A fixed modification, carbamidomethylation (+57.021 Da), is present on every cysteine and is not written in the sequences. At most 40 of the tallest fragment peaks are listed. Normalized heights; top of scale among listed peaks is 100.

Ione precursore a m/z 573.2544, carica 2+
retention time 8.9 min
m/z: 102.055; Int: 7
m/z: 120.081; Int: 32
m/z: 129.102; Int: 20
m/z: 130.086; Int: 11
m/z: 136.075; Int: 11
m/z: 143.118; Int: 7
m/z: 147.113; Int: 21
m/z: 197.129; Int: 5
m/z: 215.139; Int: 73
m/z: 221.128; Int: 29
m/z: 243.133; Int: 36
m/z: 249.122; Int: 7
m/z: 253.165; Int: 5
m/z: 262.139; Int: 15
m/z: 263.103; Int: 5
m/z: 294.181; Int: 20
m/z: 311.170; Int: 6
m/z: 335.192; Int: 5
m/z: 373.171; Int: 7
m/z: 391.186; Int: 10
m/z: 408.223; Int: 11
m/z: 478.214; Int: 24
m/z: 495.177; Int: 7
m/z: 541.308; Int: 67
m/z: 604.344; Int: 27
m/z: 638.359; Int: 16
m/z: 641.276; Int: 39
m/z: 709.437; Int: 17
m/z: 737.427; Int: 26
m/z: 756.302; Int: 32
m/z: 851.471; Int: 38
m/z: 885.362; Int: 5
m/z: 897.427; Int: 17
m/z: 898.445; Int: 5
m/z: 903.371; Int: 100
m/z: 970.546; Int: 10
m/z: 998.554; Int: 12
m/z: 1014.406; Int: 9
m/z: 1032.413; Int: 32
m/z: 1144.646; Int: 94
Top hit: LEFDYSEDK (near certain, 99%)
Chemical formula: C51H72N10O20; Calculated mass: 1144.4924 Da; Precursor error: +1.6 ppm; Share of listed intensity explained: 52%; Bonds covered: 7 of 8; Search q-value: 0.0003; Order not shown by the fragments: S6-E7
Matched peaks: 102.055 (immonium E); 120.081 (immonium F); 129.102 (y1-H2O); 130.086 (y1-NH3); 136.075 (immonium Y); 147.113 (y1); 215.139 (a2); 243.133 (b2); 262.139 (y2); 263.103 (int(FD)); 373.171 (y3-H2O); 478.214 (y4); 641.276 (y5); 756.302 (y6); 885.362 (y7-H2O); 903.371 (y7); 1014.406 (y8-H2O); 1032.413 (y8)

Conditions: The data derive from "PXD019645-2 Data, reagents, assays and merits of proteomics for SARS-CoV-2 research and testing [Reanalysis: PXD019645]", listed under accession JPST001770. The protease used was trypsin. MS instrument: Orbitrap Fusion Lumos.